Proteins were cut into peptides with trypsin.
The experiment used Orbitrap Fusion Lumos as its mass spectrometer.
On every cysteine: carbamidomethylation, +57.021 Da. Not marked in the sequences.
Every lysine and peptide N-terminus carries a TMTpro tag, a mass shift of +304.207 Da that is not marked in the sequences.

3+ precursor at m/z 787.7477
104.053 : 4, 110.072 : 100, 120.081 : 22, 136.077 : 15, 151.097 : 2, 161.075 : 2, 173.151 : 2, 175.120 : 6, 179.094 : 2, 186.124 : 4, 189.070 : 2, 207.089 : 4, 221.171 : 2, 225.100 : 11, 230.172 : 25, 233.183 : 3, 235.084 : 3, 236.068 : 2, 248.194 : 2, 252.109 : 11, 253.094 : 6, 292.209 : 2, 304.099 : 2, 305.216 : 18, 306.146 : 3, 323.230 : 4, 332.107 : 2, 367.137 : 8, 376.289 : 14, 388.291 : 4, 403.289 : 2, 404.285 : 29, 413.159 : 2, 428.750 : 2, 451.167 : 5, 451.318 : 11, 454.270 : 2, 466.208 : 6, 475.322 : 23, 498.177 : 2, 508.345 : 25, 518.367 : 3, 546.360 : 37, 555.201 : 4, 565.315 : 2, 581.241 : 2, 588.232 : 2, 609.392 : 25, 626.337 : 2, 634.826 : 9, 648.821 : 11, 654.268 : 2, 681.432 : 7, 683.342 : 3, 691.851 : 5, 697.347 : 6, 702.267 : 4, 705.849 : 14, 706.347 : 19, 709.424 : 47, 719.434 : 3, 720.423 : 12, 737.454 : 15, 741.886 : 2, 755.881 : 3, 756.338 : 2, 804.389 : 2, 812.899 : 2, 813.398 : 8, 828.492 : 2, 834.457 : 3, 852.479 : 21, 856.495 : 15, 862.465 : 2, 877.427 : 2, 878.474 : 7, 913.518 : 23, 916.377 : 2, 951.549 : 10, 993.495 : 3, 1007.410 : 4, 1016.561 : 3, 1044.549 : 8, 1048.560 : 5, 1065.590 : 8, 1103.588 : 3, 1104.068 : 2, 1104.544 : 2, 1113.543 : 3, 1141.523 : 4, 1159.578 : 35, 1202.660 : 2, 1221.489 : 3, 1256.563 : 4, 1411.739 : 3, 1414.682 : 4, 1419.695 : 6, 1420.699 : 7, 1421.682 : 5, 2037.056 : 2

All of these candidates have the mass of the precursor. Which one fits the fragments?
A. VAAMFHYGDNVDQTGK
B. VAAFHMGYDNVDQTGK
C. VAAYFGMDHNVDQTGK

Best fit: C
b and y ions matched to peaks: 13 for A, 13 for B and 19 for C.

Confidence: confident
Ion assignments:
m/z 104.05: imm(M)
m/z 110.07: imm(H)
m/z 120.08: imm(F)
m/z 136.08: imm(Y)
m/z 161.08: internal GM-CO
m/z 189.07: internal GM
m/z 225.10: internal DH-CO
m/z 252.11: internal HN
m/z 253.09: internal DH
m/z 304.10: internal GMD
m/z 305.22: cleaved tag
m/z 306.15: internal AAY
m/z 367.14: internal DHN
m/z 376.29: a1
m/z 404.29: b1
m/z 451.17: internal FGMD
m/z 451.32: y1
m/z 466.21: internal DHNV
m/z 475.32: b2
m/z 498.18: internal MDHN
m/z 508.35: y2
m/z 518.37: a3
m/z 546.36: b3
m/z 609.39: y3
m/z 648.82: b9++
m/z 681.43: a4
m/z 705.85: b10++
m/z 706.35: b10++ 13C
m/z 709.42: b4
m/z 719.43: y4-H2O
m/z 720.42: y4-NH3
m/z 737.45: y4
m/z 804.39: b12-NH3++
m/z 812.90: b12++
m/z 852.48: y5
m/z 856.50: b5
m/z 913.52: b6
m/z 951.55: y6
m/z 1016.56: a7
m/z 1044.55: b7
m/z 1048.56: y7-NH3
m/z 1065.59: y7
m/z 1159.58: b8
m/z 1202.66: y8